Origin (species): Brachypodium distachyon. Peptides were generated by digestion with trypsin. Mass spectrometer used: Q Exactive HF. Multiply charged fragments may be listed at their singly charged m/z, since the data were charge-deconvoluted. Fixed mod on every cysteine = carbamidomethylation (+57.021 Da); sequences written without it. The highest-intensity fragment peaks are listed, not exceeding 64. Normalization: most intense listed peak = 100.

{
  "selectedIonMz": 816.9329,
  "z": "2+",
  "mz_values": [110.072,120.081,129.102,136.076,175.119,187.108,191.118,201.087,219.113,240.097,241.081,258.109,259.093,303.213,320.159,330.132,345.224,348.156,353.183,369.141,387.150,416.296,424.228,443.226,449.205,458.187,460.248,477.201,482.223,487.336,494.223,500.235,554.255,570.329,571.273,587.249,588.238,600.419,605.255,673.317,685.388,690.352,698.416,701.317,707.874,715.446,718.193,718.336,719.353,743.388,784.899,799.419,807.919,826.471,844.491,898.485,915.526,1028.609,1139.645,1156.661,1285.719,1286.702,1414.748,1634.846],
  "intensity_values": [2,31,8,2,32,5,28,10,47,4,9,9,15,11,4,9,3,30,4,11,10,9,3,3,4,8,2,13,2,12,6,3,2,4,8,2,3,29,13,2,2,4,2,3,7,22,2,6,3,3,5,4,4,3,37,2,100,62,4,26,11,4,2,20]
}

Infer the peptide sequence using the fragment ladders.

Converting the precursor at m/z 816.9329 (2+) to neutral mass gives 1631.851 Da.

y ions, from the C-terminus, starting at water plus a proton (19.018):
y1 175.119: +156.101 = R
y2 303.213: +128.094 = K
y3 416.296: +113.083 = L/I
y4 487.336: +71.040 = A
y5 600.419: +113.083 = L/I
y6 715.446: +115.027 = D
y7 844.491: +129.045 = E
y8 915.526: +71.035 = A
y9 1028.609: +113.083 = L/I
y10 1156.661: +128.052 = Q
y11 1285.719: +129.058 = E
y12 1414.748: +129.029 = E
Last y ion to MH+: 218.11 = a gap, perhaps A + F

b series, read from the N-terminus, beginning at a proton (1.007):
b2 219.113: +218.106 = a gap, perhaps A + F
b3 348.156: +129.043 = E
b4 477.201: +129.045 = E
b5 605.255: +128.054 = Q
b6 718.336: +113.081 = L/I

Partial sequence: [gap 218.106]EEQLAEDLALKR. Mass does not tell L from I, so L stands for either.

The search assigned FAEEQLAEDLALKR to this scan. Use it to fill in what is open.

218.106 = FA (calculated 218.106)
Calculated mass 1631.852 Da; observed 1631.851 Da.

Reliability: 0.99
Identified fragments:
120.081: F immonium
175.119: y1
191.118: a2
201.087: int(AE)
219.113: b2
240.097: int(EQ-H2O)
241.081: int(EE-H2O)
258.109: int(EQ)
259.093: int(EE)
303.213: y2
320.159: a3
330.132: int(AEE)
348.156: b3
369.141: int(EEQ-H2O)
387.150: int(EEQ)
416.296: y3
449.205: a4
458.187: int(AEEQ)
477.201: b4
487.336: y4
500.235: int(EEQL)
570.329: y10-NH3++
587.249: b5-H2O
588.238: b5-NH3
600.419: y5
605.255: b5
698.416: y6-NH3
701.317: b6-NH3
707.874: y12++
715.446: y6
718.336: b6
743.388: y13++
807.919: p-H2O++
826.471: y7-H2O
844.491: y7
898.485: y8-NH3
915.526: y8
1028.609: y9
1139.645: y10-NH3
1156.661: y10
1285.719: y11
1414.748: y12